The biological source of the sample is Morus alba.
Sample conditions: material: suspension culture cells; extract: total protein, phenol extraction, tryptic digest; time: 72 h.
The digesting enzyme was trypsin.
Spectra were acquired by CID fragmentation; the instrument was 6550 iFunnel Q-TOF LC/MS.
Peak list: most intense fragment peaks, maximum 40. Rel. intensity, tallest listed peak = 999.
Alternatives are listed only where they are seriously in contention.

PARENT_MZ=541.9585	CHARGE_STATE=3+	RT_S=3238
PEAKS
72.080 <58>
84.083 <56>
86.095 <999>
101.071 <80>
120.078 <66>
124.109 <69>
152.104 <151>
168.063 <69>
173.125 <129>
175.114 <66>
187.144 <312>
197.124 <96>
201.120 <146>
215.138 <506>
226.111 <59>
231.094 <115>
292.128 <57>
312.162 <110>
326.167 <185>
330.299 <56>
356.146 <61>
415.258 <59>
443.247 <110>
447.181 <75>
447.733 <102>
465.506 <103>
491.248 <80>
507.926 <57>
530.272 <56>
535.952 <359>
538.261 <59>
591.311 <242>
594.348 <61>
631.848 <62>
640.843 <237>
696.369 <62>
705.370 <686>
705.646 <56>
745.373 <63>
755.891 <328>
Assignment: LTEVTVSDKLESFR
Probability correct: 99%
Next best: -
PTMs: none; Calculated mass: 1622.8516 Da; From protein: Putative Xaa-Pro aminopeptidase P (L484_009039, W9RAY7)
Annotated peaks: 538.261 y4, 447.733 y7^2+, 491.248 y8^2+, 591.311 y10^2+, 640.843 y11^2+, 705.370 y12^2+, 755.891 y13^2+, 215.138 b2, 443.247 b4, 631.848 y11-H2O^2+, 696.369 y12-H2O^2+, 326.167 b3-H2O, 187.144 a2, 535.952 precursor-H2O^3+, 72.080 immonium V, 86.095 immonium L/I